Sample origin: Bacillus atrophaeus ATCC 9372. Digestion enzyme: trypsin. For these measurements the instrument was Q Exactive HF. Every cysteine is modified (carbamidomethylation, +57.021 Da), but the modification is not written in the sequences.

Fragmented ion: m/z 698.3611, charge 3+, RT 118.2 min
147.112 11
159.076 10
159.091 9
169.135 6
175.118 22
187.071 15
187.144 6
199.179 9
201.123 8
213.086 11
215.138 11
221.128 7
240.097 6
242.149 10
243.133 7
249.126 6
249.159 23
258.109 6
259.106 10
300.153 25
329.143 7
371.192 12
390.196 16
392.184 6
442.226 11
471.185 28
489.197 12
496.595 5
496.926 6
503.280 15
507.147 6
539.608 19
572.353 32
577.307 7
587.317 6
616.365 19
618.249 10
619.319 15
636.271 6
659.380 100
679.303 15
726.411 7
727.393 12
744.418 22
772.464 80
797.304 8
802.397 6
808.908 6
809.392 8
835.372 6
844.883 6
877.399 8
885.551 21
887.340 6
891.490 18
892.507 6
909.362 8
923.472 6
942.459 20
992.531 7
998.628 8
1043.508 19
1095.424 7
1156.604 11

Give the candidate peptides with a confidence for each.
{"DAIAAFGSCSDLLISGNLIR": "99%"}

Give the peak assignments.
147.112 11 ?
159.076 10 a2
159.091 9 ?
169.135 6 ?
175.118 22 y1
187.071 15 b2
187.144 6 ?
199.179 9 ?
201.123 8 ?
213.086 11 ?
215.138 11 ?
221.128 7 ?
240.097 6 ?
242.149 10 ?
243.133 7 ?
249.126 6 ?
249.159 23 ?
258.109 6 ?
259.106 10 ?
300.153 25 b3
329.143 7 ?
371.192 12 b4
390.196 16 ?
392.184 6 ?
442.226 11 b5
471.185 28 ?
489.197 12 ?
496.595 5 ?
496.926 6 ?
503.280 15 ?
507.147 6 ?
539.608 19 ?
572.353 32 y5
577.307 7 ?
587.317 6 ?
616.365 19 ?
618.249 10 ?
619.319 15 ?
636.271 6 ?
659.380 100 y6
679.303 15 ?
726.411 7 ?
727.393 12 ?
744.418 22 ?
772.464 80 y7
797.304 8 ?
802.397 6 ?
808.908 6 ?
809.392 8 ?
835.372 6 ?
844.883 6 ?
877.399 8 ?
885.551 21 y8
887.340 6 ?
891.490 18 ?
892.507 6 ?
909.362 8 ?
923.472 6 ?
942.459 20 ?
992.531 7 ?
998.628 8 y9
1043.508 19 ?
1095.424 7 b11
1156.604 11 ?

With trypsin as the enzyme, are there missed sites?
Missed sites: 0.

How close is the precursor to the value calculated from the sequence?
The m/z should be 698.3614 in theory, so the error is -0.4 ppm.